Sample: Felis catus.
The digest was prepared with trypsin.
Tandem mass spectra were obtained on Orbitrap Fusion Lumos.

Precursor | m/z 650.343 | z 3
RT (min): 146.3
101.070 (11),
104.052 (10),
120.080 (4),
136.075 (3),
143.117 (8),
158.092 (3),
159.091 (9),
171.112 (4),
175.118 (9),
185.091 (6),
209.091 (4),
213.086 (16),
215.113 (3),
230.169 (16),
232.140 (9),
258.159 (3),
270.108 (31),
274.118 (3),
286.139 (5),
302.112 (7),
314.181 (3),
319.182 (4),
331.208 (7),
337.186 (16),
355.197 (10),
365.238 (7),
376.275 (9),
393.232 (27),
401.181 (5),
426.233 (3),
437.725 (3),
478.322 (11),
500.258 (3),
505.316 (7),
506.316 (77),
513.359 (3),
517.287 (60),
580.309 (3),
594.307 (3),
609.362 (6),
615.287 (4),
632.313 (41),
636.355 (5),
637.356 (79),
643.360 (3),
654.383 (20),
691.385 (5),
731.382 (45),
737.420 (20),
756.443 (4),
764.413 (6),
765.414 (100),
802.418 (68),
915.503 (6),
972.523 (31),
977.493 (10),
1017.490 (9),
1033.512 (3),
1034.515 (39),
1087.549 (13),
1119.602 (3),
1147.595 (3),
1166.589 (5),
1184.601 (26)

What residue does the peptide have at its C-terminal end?
Arginine (R)

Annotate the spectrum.
| m/z | ion |
|---|---|
| 101.07 | immonium Q |
| 104.05 | immonium M |
| 136.08 | immonium Y |
| 143.12 | internal GL-CO |
| 158.09 | y1-NH3 |
| 159.09 | immonium W |
| 171.11 | internal GL |
| 175.12 | y1 |
| 185.09 | internal PD-CO |
| 213.09 | internal PD |
| 215.11 | y2-NH3 |
| 230.17 | intact tag |
| 232.14 | y2 |
| 270.11 | internal PDG |
| 274.12 | internal DW-CO |
| 286.14 | internal DGL |
| 302.11 | internal DW |
| 314.18 | y3-NH3 |
| 331.21 | y3 |
| 365.24 | a1 |
| 393.23 | b1 |
| 401.18 | internal VDW |
| 478.32 | a2 |
| 500.26 | y4-NH3 |
| 506.32 | b2 |
| 517.29 | y4 |
| 609.36 | a3 |
| 615.29 | y5-NH3 |
| 632.31 | y5 |
| 637.36 | b3 |
| 731.38 | y6 |
| 737.42 | a4 |
| 765.41 | b4 |
| 802.42 | y7 |
| 915.50 | y8 |
| 972.52 | y9 |
| 977.49 | b6 |
| 1017.49 | b7-NH3 |
| 1034.52 | b7 |
| 1087.55 | y10 |
| 1119.60 | a8 |
| 1147.60 | b8 |
| 1166.59 | y11-H2O |
| 1184.60 | y11 |

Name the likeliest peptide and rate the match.
1. (tmt)-YIMQPDGLAVDWVGR (almost certain, 99%)

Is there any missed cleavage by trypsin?
No site was missed.